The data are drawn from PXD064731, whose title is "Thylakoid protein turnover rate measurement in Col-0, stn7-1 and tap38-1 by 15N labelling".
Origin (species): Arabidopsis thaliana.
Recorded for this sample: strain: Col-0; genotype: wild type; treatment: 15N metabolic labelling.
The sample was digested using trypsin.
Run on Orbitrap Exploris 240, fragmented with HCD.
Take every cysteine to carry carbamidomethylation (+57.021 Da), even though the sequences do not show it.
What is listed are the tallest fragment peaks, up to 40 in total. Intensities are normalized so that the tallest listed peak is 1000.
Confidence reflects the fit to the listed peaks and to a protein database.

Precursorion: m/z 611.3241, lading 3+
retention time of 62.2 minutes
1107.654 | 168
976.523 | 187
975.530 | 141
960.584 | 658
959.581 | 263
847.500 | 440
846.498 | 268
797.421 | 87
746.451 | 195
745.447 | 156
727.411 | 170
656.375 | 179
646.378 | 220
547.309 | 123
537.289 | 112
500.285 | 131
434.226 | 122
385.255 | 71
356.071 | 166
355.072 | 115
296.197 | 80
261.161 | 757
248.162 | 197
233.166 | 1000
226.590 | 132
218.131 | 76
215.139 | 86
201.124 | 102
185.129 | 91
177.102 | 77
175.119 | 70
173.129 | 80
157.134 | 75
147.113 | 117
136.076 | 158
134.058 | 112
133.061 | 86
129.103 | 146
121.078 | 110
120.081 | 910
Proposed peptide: GFTVLQACEVAGVDIPR 90%
Backbone bonds with an ion: 5 of 16; Order taken from the database: G1-V10, G12-V13, I15-P16
Ions assigned:
y_1: 175.119
y_3: 385.255
y_4: 500.285
y_6: 656.375
y_7: 727.411
a_2: 177.102
imm(F): 120.081
Looks chimeric with: IFLTVVLADTK [z=2] - y_1 147.113, y_2 248.162, b_2 261.161, y_4 434.226, y_5 547.309, y_6 646.378, y_7 745.447, y_8 846.498, y_9 959.581